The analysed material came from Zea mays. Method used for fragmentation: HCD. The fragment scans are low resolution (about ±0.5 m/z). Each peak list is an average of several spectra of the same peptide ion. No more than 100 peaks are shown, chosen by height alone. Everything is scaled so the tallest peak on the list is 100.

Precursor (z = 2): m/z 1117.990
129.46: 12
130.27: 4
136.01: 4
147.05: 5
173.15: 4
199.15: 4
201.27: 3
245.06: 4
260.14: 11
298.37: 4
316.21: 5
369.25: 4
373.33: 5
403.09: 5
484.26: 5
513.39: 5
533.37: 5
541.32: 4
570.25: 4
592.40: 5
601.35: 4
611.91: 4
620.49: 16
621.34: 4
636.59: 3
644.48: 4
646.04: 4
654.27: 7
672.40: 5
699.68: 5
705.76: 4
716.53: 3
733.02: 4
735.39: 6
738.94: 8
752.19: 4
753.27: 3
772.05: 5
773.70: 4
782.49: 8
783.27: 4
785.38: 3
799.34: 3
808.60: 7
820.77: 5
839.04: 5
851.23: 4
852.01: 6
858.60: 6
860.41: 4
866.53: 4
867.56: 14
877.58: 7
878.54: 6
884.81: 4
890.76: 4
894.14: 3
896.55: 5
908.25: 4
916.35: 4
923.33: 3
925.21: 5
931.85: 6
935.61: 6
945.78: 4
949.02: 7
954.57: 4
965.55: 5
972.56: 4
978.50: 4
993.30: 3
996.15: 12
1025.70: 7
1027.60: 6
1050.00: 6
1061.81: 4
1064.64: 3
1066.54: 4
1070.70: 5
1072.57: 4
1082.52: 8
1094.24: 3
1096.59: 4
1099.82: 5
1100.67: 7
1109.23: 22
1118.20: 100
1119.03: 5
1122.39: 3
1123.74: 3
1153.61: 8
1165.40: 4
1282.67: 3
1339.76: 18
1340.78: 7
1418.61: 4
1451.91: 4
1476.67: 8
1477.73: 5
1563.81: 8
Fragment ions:
- y_1, 147.05
- y_2, 260.14
- y_3, 373.33
- y_4, 533.37
- y_5, 620.49
- y_6, 735.39
- y_8, 965.55
- y_9, 1066.54
- y_10, 1153.61
- y_11, 1282.67
- y_12, 1339.76
- y_13, 1476.67
- y_13(2+), 738.94
- y_14, 1563.81
- y_14(2+), 782.49
- y_15(2+), 839.04
- y_16(2+), 867.56
- y_17(2+), 925.21
- y_19(2+), 996.15
- b_2, 245.06
- b_3, 316.21
- b_7, 672.40
- b_9, 896.55
- b_11, 1082.52
- b_16(2+), 808.60
- b_4-18, 369.25
- b_5-18, 484.26
- b_6-18, 541.32
- b_7-18, 654.27
- a_7, 644.48
- parent-18(2+), 1109.23
- y_5 iso1, 621.34
- y_12 iso1, 1340.78
- y_13 iso1, 1477.73
Putative peptide: EDAADGLSHGESTTEDSC[Carbamidomethyl]LLK
ID confidence: very strong, 99%
Mods: carbamidomethylation on C18
Elemental formula: C89H143N25O40S
Share of listed intensity explained: 39%
Bonds covered: 18 of 20